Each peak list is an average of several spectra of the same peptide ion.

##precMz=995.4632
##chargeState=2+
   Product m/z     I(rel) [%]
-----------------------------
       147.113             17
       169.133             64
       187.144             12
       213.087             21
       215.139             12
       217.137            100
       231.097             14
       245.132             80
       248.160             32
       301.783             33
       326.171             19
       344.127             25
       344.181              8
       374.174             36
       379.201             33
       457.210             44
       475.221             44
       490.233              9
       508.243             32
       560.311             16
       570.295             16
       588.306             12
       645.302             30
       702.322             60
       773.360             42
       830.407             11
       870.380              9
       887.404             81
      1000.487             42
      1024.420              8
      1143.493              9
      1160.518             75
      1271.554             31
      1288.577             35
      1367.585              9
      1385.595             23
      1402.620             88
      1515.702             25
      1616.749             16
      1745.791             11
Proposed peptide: LMETLNQC[+57.0215]INAGHEMTK
Conf.: 0.99
Alternatives: n/a
Theoretical neutral mass: 1988.9118 Da; Cleavages seen: 13 of 16; Source protein: Protein SopA (sopA, P62556); Residues: 3-19; Organism: Escherichia coli; Order not shown by the fragments: L1-M2, N6-Q7, A11-G12
Peak assignments:
147.113,y1
187.144,int(TL-CO)
213.087,int(ET-H2O)
215.139,int(TL)
217.137,a2
231.097,int(ET)
245.132,b2
248.160,y2
326.171,int(ETL-H2O)
344.181,int(ETL)
374.174,b3
379.201,y3
457.210,b4-H2O
475.221,b4
490.233,y4-H2O
508.243,y4
560.311,a5
570.295,b5-H2O
588.306,b5
645.302,y5
773.360,y7
830.407,b7
870.380,y8-NH3
887.404,y8
1000.487,y9
1143.493,y10-NH3
1160.518,y10
1385.595,y12-NH3
1402.620,y12
1515.702,y13
1616.749,y14
1745.791,y15

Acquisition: Organism(s): Escherichia coli. The peptide ions were fragmented by HCD.